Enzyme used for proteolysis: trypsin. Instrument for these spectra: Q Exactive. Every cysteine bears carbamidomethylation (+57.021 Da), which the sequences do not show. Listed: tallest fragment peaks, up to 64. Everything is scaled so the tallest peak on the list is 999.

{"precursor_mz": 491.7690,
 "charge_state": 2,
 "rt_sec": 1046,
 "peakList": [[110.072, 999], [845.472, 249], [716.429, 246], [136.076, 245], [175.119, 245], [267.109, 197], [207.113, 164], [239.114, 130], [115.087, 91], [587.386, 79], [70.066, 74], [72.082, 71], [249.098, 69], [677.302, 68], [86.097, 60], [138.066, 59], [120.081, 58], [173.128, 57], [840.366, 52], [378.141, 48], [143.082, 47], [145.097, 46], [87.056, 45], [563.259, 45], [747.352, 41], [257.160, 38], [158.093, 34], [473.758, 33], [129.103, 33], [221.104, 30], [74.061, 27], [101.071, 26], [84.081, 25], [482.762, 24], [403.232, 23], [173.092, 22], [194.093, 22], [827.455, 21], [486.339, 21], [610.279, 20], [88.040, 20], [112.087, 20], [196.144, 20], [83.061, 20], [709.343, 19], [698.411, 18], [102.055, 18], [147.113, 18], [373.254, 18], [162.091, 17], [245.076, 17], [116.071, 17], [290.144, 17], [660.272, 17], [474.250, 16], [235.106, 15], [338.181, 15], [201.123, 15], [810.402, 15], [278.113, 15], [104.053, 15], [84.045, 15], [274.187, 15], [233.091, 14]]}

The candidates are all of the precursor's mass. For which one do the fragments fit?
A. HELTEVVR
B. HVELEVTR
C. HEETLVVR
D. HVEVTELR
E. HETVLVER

Result: C, HEETLVVR. b and y ions matched in the spectrum: 8 for A, 2 for B, 10 for C, 2 for D and 5 for E.

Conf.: 99%
Peak identities:
110.072 imm. H
845.472 y7
716.429 y6
175.119 y1
267.109 b2
239.114 a2
587.386 y5
72.082 imm. V
249.098 b2-H2O
86.097 imm. L/I
378.141 b3-H2O
257.160 y2-NH3
158.093 y1-NH3
74.061 imm. T
482.762 parent-H2O^2+
827.455 y7-H2O
486.339 y4
610.279 b5
112.087 imm. R-NH3
709.343 b6
698.411 y6-H2O
102.055 imm. E
373.254 y3
84.045 imm. E-H2O
274.187 y2